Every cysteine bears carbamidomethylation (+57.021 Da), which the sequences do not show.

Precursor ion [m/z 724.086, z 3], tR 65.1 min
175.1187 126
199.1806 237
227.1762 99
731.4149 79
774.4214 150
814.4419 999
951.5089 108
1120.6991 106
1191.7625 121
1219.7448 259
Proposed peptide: LLAAGRPLSIQVHPTIEQAR
Reliability: 90%
Formula: C96H164N30O27; Bonds covered: 5 of 19; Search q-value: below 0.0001
Interpreted peaks: 175.1187 y1 | 199.1806 a2 | 227.1762 b2 | 814.4419 y7 | 951.5089 y8 | 1120.6991 b11 | 1191.7625 a12 | 1219.7448 b12

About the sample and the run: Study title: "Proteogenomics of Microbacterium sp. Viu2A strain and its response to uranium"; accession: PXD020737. Species of origin: Microbacterium sp. Sample conditions: strain: Viu2A. Digestion of the proteins employed trypsin. Acquired on Q Exactive HF.